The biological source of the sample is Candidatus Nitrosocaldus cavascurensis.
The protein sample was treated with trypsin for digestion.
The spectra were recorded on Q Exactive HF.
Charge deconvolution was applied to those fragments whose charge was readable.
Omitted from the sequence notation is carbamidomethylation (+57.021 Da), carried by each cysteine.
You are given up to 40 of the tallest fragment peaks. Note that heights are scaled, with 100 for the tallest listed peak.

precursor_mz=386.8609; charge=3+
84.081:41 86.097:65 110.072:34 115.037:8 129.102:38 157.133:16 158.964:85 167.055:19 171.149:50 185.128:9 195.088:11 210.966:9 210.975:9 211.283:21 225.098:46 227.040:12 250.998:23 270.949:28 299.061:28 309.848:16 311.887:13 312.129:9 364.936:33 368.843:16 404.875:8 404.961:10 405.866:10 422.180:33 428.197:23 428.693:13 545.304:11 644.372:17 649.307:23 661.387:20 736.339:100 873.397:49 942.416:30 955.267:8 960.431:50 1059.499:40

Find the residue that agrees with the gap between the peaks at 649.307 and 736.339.
Subtraction gives 87.032, which matches the residue mass of serine (S) (87.032).

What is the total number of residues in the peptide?
It has 10 residues.

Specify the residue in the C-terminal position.
R (arginine).

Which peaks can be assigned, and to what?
{"736.339": "y6", "86.097": "imm. L/I", "960.431": "y8", "171.149": "a2", "873.397": "y7", "225.098": "int(SH)", "1059.499": "y9", "110.072": "imm. H", "422.180": "y3", "942.416": "y8-H2O", "428.197": "y7-H2O 2+", "649.307": "y5", "428.693": "y7-NH3 2+", "312.129": "int(SHS)"}

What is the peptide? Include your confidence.
  VVSHSNISCR: very high, 99%

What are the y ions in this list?
y3, y5, y6, y7, y8 and y9.

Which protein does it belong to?
Putative NAD-dependent alcohol dehydrogenase (adh, A0A2K5ANP1), residues 86 to 95.

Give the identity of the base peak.
m/z: 736.339 | Ion: y6 | Description: the last 6 residues (SNISCR), charge 1+

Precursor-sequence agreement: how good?
Theoretical m/z 386.8610; mass error -0.2 ppm.